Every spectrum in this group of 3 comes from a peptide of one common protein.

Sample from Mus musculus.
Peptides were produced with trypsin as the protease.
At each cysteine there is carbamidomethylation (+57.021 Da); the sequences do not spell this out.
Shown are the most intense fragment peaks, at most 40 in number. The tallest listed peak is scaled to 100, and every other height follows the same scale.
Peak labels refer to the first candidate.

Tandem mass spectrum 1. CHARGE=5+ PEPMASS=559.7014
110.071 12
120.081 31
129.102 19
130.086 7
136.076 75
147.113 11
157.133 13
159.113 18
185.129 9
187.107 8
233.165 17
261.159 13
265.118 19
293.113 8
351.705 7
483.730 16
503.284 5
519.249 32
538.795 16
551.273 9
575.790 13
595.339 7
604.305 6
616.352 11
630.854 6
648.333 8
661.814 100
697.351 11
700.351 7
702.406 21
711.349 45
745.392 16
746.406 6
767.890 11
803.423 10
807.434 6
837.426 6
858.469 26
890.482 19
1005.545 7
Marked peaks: 147.113 is y1, 702.406 is y6, 351.705 is y6 2+, 890.482 is y8, 538.795 is y10 2+, 595.339 is y11 2+, 630.854 is y12 2+, 700.351 is b7, 483.730 is b9 2+, 519.249 is b10 2+, 575.790 is b11 2+, 604.305 is b12 2+, 661.814 is b13 2+, 711.349 is b14 2+, 767.890 is b15 2+, 129.102 is y1-H2O, 130.086 is y1-NH3, 157.133 is internal-AI-CO, 159.113 is internal-SV-CO, 185.129 is internal-AI, 187.107 is internal-SV, 110.071 is imm(H), 120.081 is imm(F)
Candidate sequences:
1) RGANPGFHEAIGDVLALSVSTPAHLHK (confident)

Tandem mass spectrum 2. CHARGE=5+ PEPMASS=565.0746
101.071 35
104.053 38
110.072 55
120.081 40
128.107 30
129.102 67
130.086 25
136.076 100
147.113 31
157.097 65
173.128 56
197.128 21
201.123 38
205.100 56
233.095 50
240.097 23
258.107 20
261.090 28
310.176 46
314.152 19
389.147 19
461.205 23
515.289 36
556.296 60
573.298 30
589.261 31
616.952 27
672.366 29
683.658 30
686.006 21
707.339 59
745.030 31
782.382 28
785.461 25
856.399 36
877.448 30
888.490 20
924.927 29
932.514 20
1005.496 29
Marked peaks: 147.113 is y1, 310.176 is y2, 877.448 is y6, 1005.496 is y7, 856.399 is y13 2+, 924.927 is y14 2+, 616.952 is y14 3+, 683.658 is y16 3+, 707.339 is y17 3+, 745.030 is y18 3+, 201.123 is b2, 461.205 is b4, 589.261 is b5, 129.102 is y1-H2O, 130.086 is y1-NH3, 314.152 is b3-H2O, 173.128 is a2, 205.100 is internal-TM-CO, 233.095 is internal-TM, 240.097 is internal-EQ-H2O, 258.107 is internal-EQ, 261.090 is internal-ME, 389.147 is internal-MEQ, 101.071 is imm(Q), 104.053 is imm(M), 110.072 is imm(H), 136.076 is imm(Y)
Candidate sequences:
1) VTMEQLATVHHEM[Oxidation]GHVQYYLQYK (confident)

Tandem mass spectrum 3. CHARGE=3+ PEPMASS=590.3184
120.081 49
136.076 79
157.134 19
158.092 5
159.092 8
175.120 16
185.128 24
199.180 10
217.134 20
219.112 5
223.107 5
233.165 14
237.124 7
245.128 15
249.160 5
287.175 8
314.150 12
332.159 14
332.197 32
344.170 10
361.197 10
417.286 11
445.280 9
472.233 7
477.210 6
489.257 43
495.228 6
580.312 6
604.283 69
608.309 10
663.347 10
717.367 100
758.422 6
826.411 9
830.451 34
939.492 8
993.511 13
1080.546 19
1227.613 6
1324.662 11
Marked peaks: 175.120 is y1, 361.197 is y2, 489.257 is y3, 245.128 is y3 2+, 604.283 is y4, 717.367 is y5, 830.451 is y6, 993.511 is y7, 1080.546 is y8, 1227.613 is y9, 1324.662 is y10, 185.128 is b2, 332.197 is b3, 445.280 is b4, 939.492 is b8, 158.092 is y1-NH3, 344.170 is y2-NH3, 472.233 is y3-NH3, 758.422 is b7-H2O, 157.134 is a2, 417.286 is a4, 219.112 is internal-AF, 314.150 is internal-PFS-H2O, 332.159 is internal-PFS, 608.309 is internal-PFSYL, 120.081 is imm(F), 136.076 is imm(Y), 159.092 is imm(W)
Candidate sequences:
1) IAFIPFSYLIDQWR (confident)

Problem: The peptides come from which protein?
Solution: Angiotensin-converting enzyme (Ace, P09470).

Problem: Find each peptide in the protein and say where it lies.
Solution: VTMEQLATVHHEMGHVQYYLQYK (385-407), RGANPGFHEAIGDVLALSVSTPAHLHK (415-441), IAFIPFSYLIDQWR (1065-1078).

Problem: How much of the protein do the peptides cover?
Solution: covered=64; length=1312 residues; coverage=5%